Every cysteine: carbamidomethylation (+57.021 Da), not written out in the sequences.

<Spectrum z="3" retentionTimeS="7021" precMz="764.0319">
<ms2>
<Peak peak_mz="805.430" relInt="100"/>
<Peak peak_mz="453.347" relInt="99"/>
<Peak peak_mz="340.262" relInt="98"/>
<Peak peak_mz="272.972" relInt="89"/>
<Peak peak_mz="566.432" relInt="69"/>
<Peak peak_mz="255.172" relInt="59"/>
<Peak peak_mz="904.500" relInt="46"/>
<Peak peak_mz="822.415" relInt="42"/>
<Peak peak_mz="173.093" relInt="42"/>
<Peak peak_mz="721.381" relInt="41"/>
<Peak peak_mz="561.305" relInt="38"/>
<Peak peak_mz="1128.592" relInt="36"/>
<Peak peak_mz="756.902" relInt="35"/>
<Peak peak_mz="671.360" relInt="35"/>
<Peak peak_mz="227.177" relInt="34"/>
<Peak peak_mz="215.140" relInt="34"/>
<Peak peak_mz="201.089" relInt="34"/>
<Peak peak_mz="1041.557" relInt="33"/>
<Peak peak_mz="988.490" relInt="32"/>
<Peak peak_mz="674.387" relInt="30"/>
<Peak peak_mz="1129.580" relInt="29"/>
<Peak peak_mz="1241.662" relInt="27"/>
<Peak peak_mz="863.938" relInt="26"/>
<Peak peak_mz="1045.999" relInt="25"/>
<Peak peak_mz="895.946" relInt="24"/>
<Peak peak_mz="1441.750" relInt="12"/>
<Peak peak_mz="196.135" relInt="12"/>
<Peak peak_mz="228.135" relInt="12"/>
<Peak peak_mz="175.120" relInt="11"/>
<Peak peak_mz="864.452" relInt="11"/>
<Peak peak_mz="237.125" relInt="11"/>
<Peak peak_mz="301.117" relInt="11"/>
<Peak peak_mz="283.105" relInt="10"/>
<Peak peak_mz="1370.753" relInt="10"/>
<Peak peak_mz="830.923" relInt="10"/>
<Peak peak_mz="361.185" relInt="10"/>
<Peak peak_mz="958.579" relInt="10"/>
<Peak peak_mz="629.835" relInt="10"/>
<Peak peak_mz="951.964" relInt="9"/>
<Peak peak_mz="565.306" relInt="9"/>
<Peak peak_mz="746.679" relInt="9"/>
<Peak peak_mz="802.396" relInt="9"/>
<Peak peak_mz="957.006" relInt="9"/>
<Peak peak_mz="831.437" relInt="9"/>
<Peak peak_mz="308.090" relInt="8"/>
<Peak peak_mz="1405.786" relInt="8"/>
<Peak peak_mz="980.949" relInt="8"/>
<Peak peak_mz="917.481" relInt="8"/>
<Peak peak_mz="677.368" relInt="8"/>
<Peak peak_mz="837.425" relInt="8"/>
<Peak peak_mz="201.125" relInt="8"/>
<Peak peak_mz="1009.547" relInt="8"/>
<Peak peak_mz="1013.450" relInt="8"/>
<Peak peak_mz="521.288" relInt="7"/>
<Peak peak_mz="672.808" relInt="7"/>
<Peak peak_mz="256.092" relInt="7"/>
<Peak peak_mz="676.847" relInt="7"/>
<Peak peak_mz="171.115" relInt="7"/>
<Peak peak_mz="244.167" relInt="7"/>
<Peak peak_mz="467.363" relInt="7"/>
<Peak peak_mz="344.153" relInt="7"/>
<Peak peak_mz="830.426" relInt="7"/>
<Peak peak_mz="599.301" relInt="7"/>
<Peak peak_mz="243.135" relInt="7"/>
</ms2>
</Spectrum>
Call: AENGQM[+15.9949]MAAELSHVMLSLGER, moderate; or AENGQMM[+15.9949]AAELSHVMLSLGER, very low
The fragments leave the site open.
Precursor neutral mass: 2289.074 Da
Peak identities for the leading candidate:
ion	m/z
y1	175.120
y3	361.185
y5	561.305
y6	674.387
y7	805.430
y8	904.500
y9	1041.557
y9++	521.288
y10	1128.592
y11	1241.662
y13	1441.750
y13++	721.381
y14++	756.902
y15++	822.415
y16++	895.946
y18++	988.490
b2	201.089
y3-NH3	344.153
y16-CH4SO++	863.938
a2	173.093
internal LG	171.115
internal LS	201.125
internal EL-CO	215.140
internal EL	243.135
internal ENG-H2O	283.105
internal ENG	301.117

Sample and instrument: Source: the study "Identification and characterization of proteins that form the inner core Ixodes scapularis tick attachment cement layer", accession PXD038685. The study covers Ixodes scapularis and Oryctolagus cuniculus. Experimental condition: extract: urea protein extract, trypsin digest. Proteolysis was carried out with trypsin. Acquired on Q Exactive HF.